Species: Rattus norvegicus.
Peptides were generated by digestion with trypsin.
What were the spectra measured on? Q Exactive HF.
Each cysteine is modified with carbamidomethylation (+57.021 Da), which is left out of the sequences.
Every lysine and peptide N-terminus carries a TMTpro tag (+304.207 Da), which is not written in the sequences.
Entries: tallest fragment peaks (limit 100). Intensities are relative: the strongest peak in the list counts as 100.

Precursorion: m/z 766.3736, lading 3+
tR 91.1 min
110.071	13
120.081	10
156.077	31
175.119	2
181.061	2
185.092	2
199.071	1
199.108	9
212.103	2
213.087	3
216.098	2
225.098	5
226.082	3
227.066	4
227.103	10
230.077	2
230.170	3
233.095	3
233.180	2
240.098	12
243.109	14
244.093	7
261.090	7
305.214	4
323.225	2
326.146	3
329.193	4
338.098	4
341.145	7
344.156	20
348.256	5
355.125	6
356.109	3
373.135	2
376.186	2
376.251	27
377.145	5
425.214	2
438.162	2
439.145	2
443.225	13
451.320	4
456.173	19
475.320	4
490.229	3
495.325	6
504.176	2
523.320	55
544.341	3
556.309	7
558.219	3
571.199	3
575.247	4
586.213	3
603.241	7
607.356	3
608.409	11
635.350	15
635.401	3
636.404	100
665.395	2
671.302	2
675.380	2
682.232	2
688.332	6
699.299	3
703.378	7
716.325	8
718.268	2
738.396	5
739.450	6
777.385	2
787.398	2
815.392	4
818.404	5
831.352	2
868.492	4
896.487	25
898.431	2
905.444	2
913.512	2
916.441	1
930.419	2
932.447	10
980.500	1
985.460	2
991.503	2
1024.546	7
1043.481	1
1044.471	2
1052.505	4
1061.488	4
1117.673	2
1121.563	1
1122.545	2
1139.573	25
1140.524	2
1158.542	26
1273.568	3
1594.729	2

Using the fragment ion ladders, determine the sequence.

Charge 3+ and m/z 766.3736 put the neutral mass of the precursor at 2296.099 Da.

y series | from C-terminus | start H2O + H+ (19.018):
y1 156.077: +137.059 = H
y2 243.109: +87.032 = S
y3 344.156: +101.047 = T
y4 443.225: +99.069 = V
y5 556.309: +113.084 = L/I
y6 703.378: +147.069 = F
y7 818.404: +115.026 = D
y8 932.447: +114.043 = N
y9 1061.488: +129.041 = E
y10 1158.542: +97.054 = P
y11 1273.568: +115.026 = D
Subtract the last y ion from the whole peptide (MH+): 1023.54 = a gap (residues unknown)

For the b series, read from the N-terminus and start from a proton (1.007):
b1 376.251: +375.244 = A with the terminal +304.21
b2 523.320: +147.069 = F
b3 636.404: +113.084 = L/I
b5 896.487: +260.083 = a gap consistent with E + M
b6 1024.546: +128.059 = Q
b7 1139.573: +115.027 = D
b 1594.729: +455.156 = a gap (residues unknown)

Reading, N- to C-terminus: AFL<gap 260.083>QDPENDFLVTSH (unresolved stretches are given as masses). L is written for L/I.

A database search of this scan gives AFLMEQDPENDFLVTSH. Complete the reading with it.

ME accounts for the 260.083 gap (calc. 260.083).
Calculated mass 2296.101 Da; observed 2296.099 Da.

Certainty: 99%
Peak assignments: 110.071 Imm-H | 120.081 Imm-F | 156.077 y1 | 185.092 internal DP-CO | 199.108 internal PE-CO | 213.087 internal DP | 216.098 internal QD-CO | 225.098 y2-H2O | 227.103 internal PE | 230.077 internal ND | 233.095 internal ME-CO | 243.109 y2 | 244.093 internal QD | 261.090 internal ME | 305.214 cleaved tag | 326.146 y3-H2O | 341.145 internal QDP | 344.156 y3 | 348.256 a1 | 355.125 internal EQD-H2O | 373.135 internal EQD | 376.186 internal DFL | 376.251 b1 | 377.145 internal NDF | 425.214 y4-H2O | 443.225 y4 | 456.173 internal DPEN | 490.229 internal NDFL | 495.325 a2 | 504.176 internal MEQD | 523.320 b2 | 556.309 y5 | 603.241 internal PENDF | 608.409 a3 | 636.404 b3 | 703.378 y6 | 716.325 internal PENDFL | 818.404 y7 | 831.352 y14++ | 868.492 a5 | 896.487 b5 | 932.447 y8 | 1024.546 b6 | 1043.481 y9-H2O | 1044.471 y9-NH3 | 1061.488 y9 | 1121.563 b7-H2O | 1122.545 b7-NH3 | 1139.573 b7 | 1140.524 y10-H2O | 1158.542 y10 | 1273.568 y11 | 1594.729 b11